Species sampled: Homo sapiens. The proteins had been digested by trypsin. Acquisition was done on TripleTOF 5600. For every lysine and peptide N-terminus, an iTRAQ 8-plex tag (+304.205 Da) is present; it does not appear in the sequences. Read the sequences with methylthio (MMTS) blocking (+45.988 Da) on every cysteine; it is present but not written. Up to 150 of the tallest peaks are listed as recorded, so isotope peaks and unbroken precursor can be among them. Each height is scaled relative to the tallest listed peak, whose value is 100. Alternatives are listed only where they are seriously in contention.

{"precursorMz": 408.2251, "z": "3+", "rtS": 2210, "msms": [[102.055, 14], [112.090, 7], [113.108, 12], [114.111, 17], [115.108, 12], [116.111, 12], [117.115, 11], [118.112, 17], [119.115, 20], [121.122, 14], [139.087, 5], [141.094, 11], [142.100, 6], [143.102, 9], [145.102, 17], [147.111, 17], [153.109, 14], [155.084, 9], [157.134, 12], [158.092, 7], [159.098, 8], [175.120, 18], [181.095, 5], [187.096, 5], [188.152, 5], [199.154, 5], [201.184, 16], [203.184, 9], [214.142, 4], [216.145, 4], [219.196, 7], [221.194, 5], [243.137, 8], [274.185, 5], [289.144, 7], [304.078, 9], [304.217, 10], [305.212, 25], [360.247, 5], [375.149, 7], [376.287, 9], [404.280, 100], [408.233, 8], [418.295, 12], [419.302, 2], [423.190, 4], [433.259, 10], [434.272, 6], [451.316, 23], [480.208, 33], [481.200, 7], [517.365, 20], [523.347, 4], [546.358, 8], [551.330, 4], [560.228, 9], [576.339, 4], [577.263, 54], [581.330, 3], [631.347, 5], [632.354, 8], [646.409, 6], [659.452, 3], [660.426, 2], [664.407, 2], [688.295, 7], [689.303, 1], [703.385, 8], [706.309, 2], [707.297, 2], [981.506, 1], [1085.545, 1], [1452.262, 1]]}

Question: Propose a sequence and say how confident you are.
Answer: VIEPGCVR, 99%

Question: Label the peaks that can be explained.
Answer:
m/z 102.06: Imm-E
m/z 113.11: reporter
m/z 114.11: reporter
m/z 115.11: reporter
m/z 116.11: reporter
m/z 117.12: reporter
m/z 118.11: reporter
m/z 119.12: reporter
m/z 121.12: reporter
m/z 155.08: int PG
m/z 158.09: y(1)-NH3
m/z 175.12: y(1)
m/z 243.14: int IE
m/z 274.19: y(2)
m/z 304.08: int PGC
m/z 305.21: cleaved tag
m/z 376.29: a(1)
m/z 404.28: b(1)
m/z 423.19: y(3)
m/z 480.21: y(4)
m/z 517.37: b(2)
m/z 560.23: y(5)-NH3
m/z 577.26: y(5)
m/z 646.41: b(3)
m/z 688.30: y(6)-H2O
m/z 689.30: y(6)-H2O isotope
m/z 706.31: y(6)

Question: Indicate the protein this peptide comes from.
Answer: DnaJ homolog subfamily A member 2 (DNAJA2, O60884), residues 303 to 310.

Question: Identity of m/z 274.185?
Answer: Ion: y(2). m/z: 274.185. Corresponds to the last 2 residues (VR), charge 1+.